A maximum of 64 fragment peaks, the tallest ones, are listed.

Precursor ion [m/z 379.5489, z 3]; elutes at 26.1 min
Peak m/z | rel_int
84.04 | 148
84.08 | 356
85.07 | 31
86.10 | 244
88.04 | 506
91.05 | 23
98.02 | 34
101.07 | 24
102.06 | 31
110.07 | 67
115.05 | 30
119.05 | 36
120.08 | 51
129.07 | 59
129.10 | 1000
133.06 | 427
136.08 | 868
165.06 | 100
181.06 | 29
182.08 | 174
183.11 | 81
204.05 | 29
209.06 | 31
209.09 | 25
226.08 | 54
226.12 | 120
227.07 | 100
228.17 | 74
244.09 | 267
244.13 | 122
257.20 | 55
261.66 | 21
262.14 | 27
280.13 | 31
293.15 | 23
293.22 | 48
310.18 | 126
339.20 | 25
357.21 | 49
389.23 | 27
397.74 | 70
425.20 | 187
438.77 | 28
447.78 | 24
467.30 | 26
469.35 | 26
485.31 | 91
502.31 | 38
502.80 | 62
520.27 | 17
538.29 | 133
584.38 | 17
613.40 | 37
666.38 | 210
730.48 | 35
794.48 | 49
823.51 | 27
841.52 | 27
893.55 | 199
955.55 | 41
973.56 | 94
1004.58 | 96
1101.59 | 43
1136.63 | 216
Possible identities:
1. DQVKKIDKY - confident, 99%
Modified residues: none; Formula: C51H85N13O16; Monoisotopic mass: 1135.6237 Da; Mass error: +1.0 ppm; Protein: Hexokinase-1 (HK1, P19367); Protein's organism: Homo sapiens; Order not fixed by the main ion series: D1-Q2
Matched peaks: 84.04: imm(Q-NH3), 84.08: imm(K-NH3), 86.10: imm(L/I), 88.04: a1, 101.07: imm(Q), 136.08: imm(Y), 182.08: y1, 226.08: b2-H2O, 227.07: b2-NH3, 228.17: VK internal, 244.09: b2, 244.13: DK internal, 257.20: KK internal, 293.15: y2-NH3, 310.18: y2, 357.21: KID internal, 389.23: y6-NH3++, 397.74: y6++, 425.20: y3, 438.77: y7-NH3++, 469.35: VKKI internal, 485.31: KKID internal, 502.31: y8-H2O++, 502.80: y8-NH3++, 520.27: y4-H2O, 538.29: y4, 666.38: y5, 794.48: y6, 893.55: y7, 955.55: b8, 1004.58: y8-NH3, 1136.63: precursor

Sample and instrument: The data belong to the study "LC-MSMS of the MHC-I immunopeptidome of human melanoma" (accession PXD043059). The origin of the sample is Homo sapiens. Experimental condition: extract: MHC class I immunoprecipitated peptides. Prep note: protease digestion skipped. Data acquired on orbitrap.